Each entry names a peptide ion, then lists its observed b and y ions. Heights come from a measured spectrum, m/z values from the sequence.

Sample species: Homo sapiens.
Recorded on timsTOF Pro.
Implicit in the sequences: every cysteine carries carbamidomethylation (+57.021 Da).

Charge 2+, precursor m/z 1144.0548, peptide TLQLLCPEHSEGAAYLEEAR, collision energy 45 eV
- mz 246.156 | int 100 | label y2
- mz 343.198 | int 69 | label b3
- mz 375.199 | int 12 | label y3
- mz 456.282 | int 16 | label b4
- mz 569.366 | int 85 | label b5
- mz 617.325 | int 75 | label y5
- mz 729.396 | int 59 | label b6
- mz 780.389 | int 56 | label y6
- mz 922.463 | int 48 | label y8
- mz 979.484 | int 29 | label y9
- mz 1179.583 | int 31 | label b10
- mz 1195.559 | int 13 | label y11
- mz 1308.625 | int 48 | label b11
- mz 1461.661 | int 11 | label y13
- mz 1558.713 | int 38 | label y14

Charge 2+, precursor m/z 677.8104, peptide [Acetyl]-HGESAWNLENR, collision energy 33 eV
- mz 289.162 | int 88 | label y2
- mz 366.141 | int 53 | label b3
- mz 453.173 | int 100 | label b4
- mz 524.210 | int 100 | label b5
- mz 531.289 | int 24 | label y4
- mz 645.331 | int 73 | label y5
- mz 710.289 | int 54 | label b6
- mz 824.332 | int 24 | label b7
- mz 831.411 | int 70 | label y6
- mz 902.448 | int 15 | label y7
- mz 937.416 | int 23 | label b8
- mz 989.480 | int 38 | label y8
- mz 1066.459 | int 41 | label b9
- mz 1118.522 | int 33 | label y9
- mz 1175.544 | int 67 | label y10

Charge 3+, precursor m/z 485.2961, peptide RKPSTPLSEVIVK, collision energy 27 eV
- mz 246.181 | int 34 | label y2
- mz 285.203 | int 12 | label b2
- mz 359.265 | int 17 | label y3
- mz 382.256 | int 19 | label b3
- mz 390.740 | int 20 | label b7 2+
- mz 434.256 | int 27 | label b8 2+
- mz 442.776 | int 41 | label y8 2+
- mz 458.334 | int 35 | label y4
- mz 469.288 | int 62 | label b4
- mz 498.777 | int 58 | label b9 2+
- mz 548.311 | int 33 | label b10 2+
- mz 570.336 | int 67 | label b5
- mz 587.376 | int 17 | label y5
- mz 604.854 | int 27 | label b11 2+
- mz 654.388 | int 30 | label b12 2+
- mz 674.408 | int 100 | label y6
- mz 780.473 | int 11 | label b7
- mz 787.492 | int 71 | label y7
- mz 867.505 | int 15 | label b8
- mz 884.545 | int 25 | label y8
- mz 996.547 | int 13 | label b9
- mz 1095.616 | int 15 | label b10

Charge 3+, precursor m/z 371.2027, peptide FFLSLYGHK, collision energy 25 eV
- mz 284.172 | int 79 | label y2
- mz 295.144 | int 37 | label b2
- mz 341.193 | int 32 | label y3
- mz 409.232 | int 87 | label y7 2+
- mz 495.260 | int 39 | label b4
- mz 504.257 | int 78 | label y4
- mz 617.341 | int 43 | label y5
- mz 704.373 | int 100 | label y6
- mz 817.457 | int 29 | label y7

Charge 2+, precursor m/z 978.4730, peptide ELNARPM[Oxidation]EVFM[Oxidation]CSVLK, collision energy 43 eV
- mz 359.265 | int 61 | label y3
- mz 446.297 | int 100 | label y4
- mz 584.315 | int 51 | label b5
- mz 606.328 | int 54 | label y5
- mz 753.363 | int 45 | label y6
- mz 957.446 | int 37 | label b8
- mz 999.500 | int 11 | label y8
- mz 1056.514 | int 44 | label b9
- mz 1203.583 | int 11 | label b10
- mz 1372.631 | int 11 | label y11
- mz 1696.749 | int 31 | label b14

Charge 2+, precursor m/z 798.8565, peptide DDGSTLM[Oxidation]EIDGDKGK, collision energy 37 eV
- mz 288.083 | int 62 | label b3
- mz 332.229 | int 34 | label y3
- mz 375.115 | int 22 | label b4
- mz 447.256 | int 28 | label y4
- mz 476.162 | int 39 | label b5
- mz 504.278 | int 100 | label y5
- mz 589.246 | int 28 | label b6
- mz 619.305 | int 49 | label y6
- mz 732.389 | int 31 | label y7
- mz 736.282 | int 18 | label b7
- mz 861.431 | int 38 | label y8
- mz 865.324 | int 7 | label b8
- mz 978.408 | int 29 | label b9
- mz 1008.467 | int 50 | label y9
- mz 1093.435 | int 22 | label b10
- mz 1121.551 | int 13 | label y10
- mz 1222.598 | int 6 | label y11
- mz 1450.600 | int 7 | label b14

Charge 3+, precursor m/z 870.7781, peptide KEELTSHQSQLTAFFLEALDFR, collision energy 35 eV
- mz 311.171 | int 46 | label y5 2+
- mz 322.187 | int 49 | label y2
- mz 387.187 | int 45 | label b3
- mz 432.235 | int 72 | label y7 2+
- mz 437.214 | int 49 | label y3
- mz 477.238 | int 67 | label b8 2+
- mz 500.271 | int 17 | label b4
- mz 505.769 | int 96 | label y8 2+
- mz 520.754 | int 37 | label b9 2+
- mz 550.298 | int 60 | label y4
- mz 579.303 | int 30 | label y9 2+
- mz 584.783 | int 59 | label b10 2+
- mz 601.319 | int 43 | label b5
- mz 621.336 | int 26 | label y5
- mz 641.325 | int 100 | label b11 2+
- mz 665.346 | int 22 | label y11 2+
- mz 688.351 | int 18 | label b6
- mz 691.849 | int 67 | label b12 2+
- mz 727.368 | int 41 | label b13 2+
- mz 750.378 | int 68 | label y6
- mz 785.917 | int 18 | label y13 2+
- mz 800.902 | int 18 | label b14 2+
- mz 825.410 | int 57 | label b7
- mz 863.462 | int 43 | label y7
- mz 874.436 | int 30 | label b15 2+
- mz 930.978 | int 74 | label b16 2+
- mz 995.499 | int 33 | label b17 2+
- mz 1005.508 | int 49 | label y17 2+
- mz 1010.531 | int 52 | label y8
- mz 1031.018 | int 86 | label b18 2+
- mz 1040.501 | int 43 | label b9
- mz 1056.031 | int 58 | label y18 2+
- mz 1087.560 | int 19 | label b19 2+
- mz 1112.573 | int 32 | label y19 2+
- mz 1145.073 | int 51 | label b20 2+
- mz 1157.599 | int 15 | label y9
- mz 1168.559 | int 41 | label b10
- mz 1177.095 | int 39 | label y20 2+
- mz 1228.636 | int 29 | label y10
- mz 1241.616 | int 33 | label y21 2+
- mz 1281.643 | int 19 | label b11
- mz 1329.684 | int 7 | label y11

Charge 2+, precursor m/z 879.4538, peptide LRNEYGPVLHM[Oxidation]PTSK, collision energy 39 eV
- mz 384.235 | int 19 | label b3
- mz 432.245 | int 67 | label y4
- mz 513.278 | int 100 | label b4
- mz 579.281 | int 97 | label y5
- mz 676.341 | int 66 | label b5
- mz 733.363 | int 19 | label b6
- mz 1025.545 | int 91 | label y9
- mz 1179.627 | int 94 | label b10
- mz 1245.630 | int 81 | label y11
- mz 1488.715 | int 42 | label y13

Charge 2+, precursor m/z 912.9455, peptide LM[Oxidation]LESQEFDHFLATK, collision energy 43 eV
- mz 248.160 | int 41 | label y2
- mz 319.198 | int 43 | label y3
- mz 374.211 | int 42 | label b3
- mz 579.350 | int 24 | label y5
- mz 716.409 | int 77 | label y6
- mz 718.344 | int 45 | label b6
- mz 831.436 | int 54 | label y7
- mz 847.387 | int 28 | label b7
- mz 978.504 | int 100 | label y8
- mz 1107.547 | int 42 | label y9
- mz 1322.638 | int 28 | label y11

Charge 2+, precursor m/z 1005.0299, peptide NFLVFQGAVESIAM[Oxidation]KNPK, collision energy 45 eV
- mz 244.166 | int 45 | label y2
- mz 262.119 | int 100 | label b2
- mz 358.208 | int 13 | label y3
- mz 375.203 | int 88 | label b3
- mz 474.271 | int 34 | label b4
- mz 486.303 | int 28 | label y4
- mz 621.340 | int 56 | label b5
- mz 633.339 | int 33 | label y5
- mz 704.376 | int 31 | label y6
- mz 749.398 | int 94 | label b6
- mz 806.420 | int 16 | label b7
- mz 877.457 | int 16 | label b8
- mz 904.492 | int 38 | label y8
- mz 976.525 | int 20 | label b9
- mz 1033.535 | int 47 | label y9
- mz 1132.603 | int 18 | label y10
- mz 1203.640 | int 21 | label y11
- mz 1260.662 | int 40 | label y12
- mz 1388.720 | int 14 | label y13
- mz 1535.789 | int 6 | label y14

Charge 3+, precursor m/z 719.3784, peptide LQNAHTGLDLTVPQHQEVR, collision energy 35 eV
- mz 242.150 | int 10 | label b2
- mz 274.187 | int 20 | label y2
- mz 334.677 | int 21 | label y5 2+
- mz 356.193 | int 19 | label b3
- mz 403.230 | int 6 | label y3
- mz 418.225 | int 19 | label b8 2+
- mz 427.230 | int 17 | label b4
- mz 447.233 | int 100 | label y7 2+
- mz 475.738 | int 15 | label b9 2+
- mz 496.767 | int 20 | label y8 2+
- mz 531.289 | int 26 | label y4
- mz 532.280 | int 18 | label b10 2+
- mz 547.291 | int 5 | label y9 2+
- mz 564.289 | int 19 | label b5
- mz 582.804 | int 25 | label b11 2+
- mz 603.833 | int 9 | label y10 2+
- mz 632.338 | int 12 | label b12 2+
- mz 661.347 | int 17 | label y11 2+
- mz 665.337 | int 10 | label b6
- mz 668.347 | int 27 | label y5
- mz 717.889 | int 10 | label y12 2+
- mz 722.358 | int 12 | label b7
- mz 746.399 | int 13 | label y13 2+
- mz 796.406 | int 12 | label y6
- mz 796.923 | int 12 | label y14 2+
- mz 813.423 | int 10 | label b15 2+
- mz 835.442 | int 7 | label b8
- mz 865.453 | int 11 | label y15 2+
- mz 877.453 | int 7 | label b16 2+
- mz 893.459 | int 46 | label y7
- mz 900.971 | int 9 | label y16 2+
- mz 941.974 | int 16 | label b17 2+
- mz 950.469 | int 27 | label b9
- mz 957.993 | int 11 | label y17 2+
- mz 992.527 | int 17 | label y8
- mz 1063.553 | int 6 | label b10
- mz 1093.575 | int 3 | label y9
- mz 1164.601 | int 9 | label b11
- mz 1206.659 | int 5 | label y10
- mz 1263.669 | int 7 | label b12

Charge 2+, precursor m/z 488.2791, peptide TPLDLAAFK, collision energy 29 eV
- mz 294.181 | int 79 | label y2
- mz 365.218 | int 59 | label y3
- mz 436.255 | int 20 | label y4
- mz 549.340 | int 47 | label y5
- mz 611.340 | int 51 | label b6
- mz 664.366 | int 26 | label y6
- mz 777.451 | int 100 | label y7
- mz 874.503 | int 48 | label y8

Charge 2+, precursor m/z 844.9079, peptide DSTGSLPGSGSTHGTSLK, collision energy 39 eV
- mz 347.229 | int 49 | label y3
- mz 361.135 | int 35 | label b4
- mz 448.167 | int 86 | label b5
- mz 505.298 | int 63 | label y5
- mz 561.251 | int 100 | label b6
- mz 642.357 | int 24 | label y6
- mz 887.458 | int 46 | label y9
- mz 1031.512 | int 13 | label y11
- mz 1128.564 | int 64 | label y12
- mz 1241.648 | int 55 | label y13
- mz 1342.587 | int 55 | label b15